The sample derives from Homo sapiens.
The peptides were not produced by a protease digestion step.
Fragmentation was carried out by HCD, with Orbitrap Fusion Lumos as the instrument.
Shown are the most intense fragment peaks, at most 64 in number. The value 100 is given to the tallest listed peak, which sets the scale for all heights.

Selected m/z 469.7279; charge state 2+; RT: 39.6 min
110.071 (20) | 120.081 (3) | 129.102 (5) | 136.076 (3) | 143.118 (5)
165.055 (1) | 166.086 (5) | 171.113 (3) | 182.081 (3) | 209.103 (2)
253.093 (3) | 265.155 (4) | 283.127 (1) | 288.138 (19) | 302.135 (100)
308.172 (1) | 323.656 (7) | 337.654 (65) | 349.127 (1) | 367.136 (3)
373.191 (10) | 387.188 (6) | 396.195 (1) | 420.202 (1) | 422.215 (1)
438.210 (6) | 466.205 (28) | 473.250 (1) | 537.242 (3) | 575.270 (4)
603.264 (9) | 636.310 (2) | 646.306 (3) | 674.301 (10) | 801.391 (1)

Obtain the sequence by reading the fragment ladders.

The 2+ precursor ion, m/z 469.7279, has neutral mass 937.441 Da.

y series, C-terminal end first, starting from the mass of water plus a proton (19.018):
y1 166.086: +147.068 = F
y2 265.155: +99.069 = V
y4 473.250: +208.095 = a gap consistent with A + H
y(n) 801.391: +328.141 = a stretch of undetermined residues
The last y ion falls 137.06 short of MH+, which corresponds to H

b ions, from the N-terminus, starting at a proton (1.007):
b2 253.093: +252.086 = a gap consistent with D + H
b3 367.136: +114.043 = N
b4 466.205: +99.069 = V
b5 603.264: +137.059 = H
b6 674.301: +71.037 = A
From the final b ion to the full peptide (MH+, water subtracted): 246.14 = a gap consistent with F + V

Between the cleavages of b 253.093 and y 801.391, by the precursor mass: 115.03 = D

Answer: the peptide is HDNVHAVF, with calculated mass 937.441 Da.

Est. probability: 99%
Peak identities: 166.086 (y(1) +F), 265.155 (y(2) +V), 473.250 (y(4) +HA), 801.391 (y(7) +DNV), 253.093 (b(2) +HD), 367.136 (b(3) +N), 466.205 (b(4) +V), 603.264 (b(5) +H), 302.135 (b(5)^2), 674.301 (b(6) +A), 337.654 (b(6)^2), 387.188 (b(7)^2 +V), 349.127 (b(3)-18), 438.210 (a(4)), 575.270 (a(5)), 646.306 (a(6)), 143.118 (int. AV-28), 171.113 (int. AV), 209.103 (int. HA), 308.172 (int. VHA), 422.215 (int. NVHA), 110.071 (H immonium), 120.081 (F immonium)